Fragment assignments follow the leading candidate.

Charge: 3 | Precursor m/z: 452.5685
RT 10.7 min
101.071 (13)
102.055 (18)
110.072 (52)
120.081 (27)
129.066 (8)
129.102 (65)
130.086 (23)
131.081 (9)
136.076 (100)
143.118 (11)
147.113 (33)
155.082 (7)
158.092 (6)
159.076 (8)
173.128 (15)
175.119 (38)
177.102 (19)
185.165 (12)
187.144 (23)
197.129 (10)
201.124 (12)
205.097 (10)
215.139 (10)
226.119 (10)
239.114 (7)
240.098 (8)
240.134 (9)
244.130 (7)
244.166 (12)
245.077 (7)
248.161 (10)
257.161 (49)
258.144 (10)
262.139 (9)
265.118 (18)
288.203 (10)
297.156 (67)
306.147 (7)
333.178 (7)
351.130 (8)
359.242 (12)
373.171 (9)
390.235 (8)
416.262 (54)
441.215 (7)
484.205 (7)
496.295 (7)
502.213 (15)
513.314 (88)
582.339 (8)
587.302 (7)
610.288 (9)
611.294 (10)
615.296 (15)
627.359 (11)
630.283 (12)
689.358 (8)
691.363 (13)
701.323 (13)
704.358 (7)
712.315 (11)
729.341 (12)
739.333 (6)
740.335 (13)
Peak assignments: 175.119 -> y_1 +R, 288.203 -> y_2 +I, 359.242 -> y_3 +A, 416.262 -> y_4 +G, 513.314 -> y_5 +P, 257.161 -> y_5 2+, 627.359 -> y_6 +N, 258.144 -> b_2 +KE, 373.171 -> b_3 +D, 502.213 -> b_4 +E, 615.296 -> b_5 +L, 729.341 -> b_6 +N, 158.092 -> y_1-NH3, 240.134 -> b_2-H2O, 484.205 -> b_4-H2O, 712.315 -> b_6-NH3, 587.302 -> a_5, 226.119 -> internal PGA, 102.055 -> imm. E
Likeliest peptide: KEDELNNPGAIR
Chance of being right: 0.99
PTMs: none; Elemental formula: C56H94N18O21; Mass error: -0.3 ppm; Bond coverage: 10 of 11; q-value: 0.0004; Source protein: Ubiquitin carboxyl-terminal hydrolase 12 (UBP12, P39538); Protein positions: 683-694; Organism: Saccharomyces cerevisiae; Observed mass: 1354.684 Da; Residues whose order the peaks leave open: K1-E2

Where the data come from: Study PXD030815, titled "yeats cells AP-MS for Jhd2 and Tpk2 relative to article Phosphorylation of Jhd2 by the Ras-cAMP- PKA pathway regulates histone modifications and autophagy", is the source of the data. Sample: Saccharomyces cerevisiae. Recorded for this sample: material: affinity-purified protein complexes from cell lysate; medium: YPD rich medium; time: grown to OD600 1.0; extract: anti-FLAG or IgG bead affinity purification, on-bead trypsin digest. Proteins were cut into peptides with trypsin. Fragment spectra were generated by HCD and measured on Q Exactive HF.